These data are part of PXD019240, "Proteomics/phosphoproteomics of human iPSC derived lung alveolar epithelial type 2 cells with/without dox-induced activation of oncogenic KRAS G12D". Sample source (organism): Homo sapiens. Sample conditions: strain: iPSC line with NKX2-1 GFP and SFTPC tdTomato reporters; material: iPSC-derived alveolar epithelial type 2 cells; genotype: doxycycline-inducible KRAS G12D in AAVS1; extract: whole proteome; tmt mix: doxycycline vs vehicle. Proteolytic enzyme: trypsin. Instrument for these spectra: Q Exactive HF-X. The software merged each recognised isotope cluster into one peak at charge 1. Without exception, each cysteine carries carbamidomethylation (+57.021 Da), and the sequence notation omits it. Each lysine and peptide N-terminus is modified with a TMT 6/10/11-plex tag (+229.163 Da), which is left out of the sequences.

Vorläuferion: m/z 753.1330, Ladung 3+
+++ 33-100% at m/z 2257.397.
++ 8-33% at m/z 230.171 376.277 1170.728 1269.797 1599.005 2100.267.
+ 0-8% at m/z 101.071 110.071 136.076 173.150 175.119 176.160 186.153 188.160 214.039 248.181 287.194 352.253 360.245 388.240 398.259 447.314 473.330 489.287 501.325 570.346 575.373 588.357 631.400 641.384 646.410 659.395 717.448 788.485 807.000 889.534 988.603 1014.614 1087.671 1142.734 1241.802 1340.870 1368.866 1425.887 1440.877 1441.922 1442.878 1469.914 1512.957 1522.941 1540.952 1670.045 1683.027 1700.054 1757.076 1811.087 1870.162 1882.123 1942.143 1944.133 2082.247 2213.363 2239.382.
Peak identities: 376.277 is y1; 447.314 is y2; 575.373 is y3; 646.410 is y4; 717.448 is y5; 788.485 is y6; 889.534 is y7; 988.603 is y8; 1087.671 is y9; 1599.005 is y12; 1670.045 is y13; 1757.076 is y14; 1870.162 is y15; 287.194 is b1; 388.240 is b2; 501.325 is b3; 588.357 is b4; 659.395 is b5; 1170.728 is b8; 1269.797 is b9; 1368.866 is b10; 1469.914 is b11; 1540.952 is b12; 1683.027 is b14; 1811.087 is b15; 1882.123 is b16; 570.346 is b4-H2O; 641.384 is b5-H2O; 1522.941 is b12-H2O; 360.245 is a2; 473.330 is a3; 631.400 is a5; 1142.734 is a8; 1241.802 is a9; 1340.870 is a10; 1441.922 is a11; 1512.957 is a12; 2257.397 is prec; 101.071 is Q immonium; 230.171 is tag ion
Best match: GTISAPGKVVTAAAQAK
Certainty: 0.99
Other possibilities: none close
Modifications: only the fixed ones
Formula: C92[13C]12H180N23[15N]3O28
Calculated monoisotopic mass: 2256.3774 Da
Share of listed intensity explained: 79%
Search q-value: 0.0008
Organism: Homo sapiens
Observed mass: 2256.377 Da
Order not shown by the fragments: P6-K8